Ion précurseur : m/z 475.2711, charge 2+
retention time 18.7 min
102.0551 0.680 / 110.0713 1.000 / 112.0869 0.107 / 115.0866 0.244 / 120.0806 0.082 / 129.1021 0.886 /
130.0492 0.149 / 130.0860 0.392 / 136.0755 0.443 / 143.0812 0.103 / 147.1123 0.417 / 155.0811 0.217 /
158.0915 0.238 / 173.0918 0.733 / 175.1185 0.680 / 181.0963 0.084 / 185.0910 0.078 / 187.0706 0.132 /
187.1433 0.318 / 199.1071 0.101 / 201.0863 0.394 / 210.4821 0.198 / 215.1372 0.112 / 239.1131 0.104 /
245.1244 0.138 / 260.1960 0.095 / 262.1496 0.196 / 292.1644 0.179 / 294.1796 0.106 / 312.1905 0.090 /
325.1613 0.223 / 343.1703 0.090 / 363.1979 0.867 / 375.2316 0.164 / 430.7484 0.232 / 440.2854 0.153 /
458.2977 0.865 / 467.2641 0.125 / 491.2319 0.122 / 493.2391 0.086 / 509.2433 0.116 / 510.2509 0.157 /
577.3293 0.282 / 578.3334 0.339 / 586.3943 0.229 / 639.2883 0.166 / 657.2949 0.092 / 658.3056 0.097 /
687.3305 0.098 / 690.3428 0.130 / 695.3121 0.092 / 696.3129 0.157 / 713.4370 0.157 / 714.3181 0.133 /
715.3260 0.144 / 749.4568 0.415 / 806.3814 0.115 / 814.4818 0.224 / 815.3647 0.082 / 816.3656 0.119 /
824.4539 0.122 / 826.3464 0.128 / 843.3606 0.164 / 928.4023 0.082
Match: AEYKPTIK, confident
Molecular formula: C44H72N10O13 | Intensity explained: 42% | Backbone bonds with an ion: 5 of 7 | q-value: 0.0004 | Observed mass: 948.528 Da | Residues the ladder does not order: A1-E2, P5-T6
Ions assigned: 147.1123 y1, 260.1960 y2, 458.2977 y4, 586.3943 y5, 749.4568 y6, 375.2316 y6++, 201.0863 b2, 690.3428 b6, 129.1021 y1-H2O, 130.0860 y1-NH3, 440.2854 y4-H2O, 430.7484 y7-H2O++, 173.0918 a2, 294.1796 int(PTI-H2O), 312.1905 int(PTI), 102.0551 imm(E), 136.0755 imm(Y)

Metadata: Digest: trypsin. Instrument used: Q Exactive HF.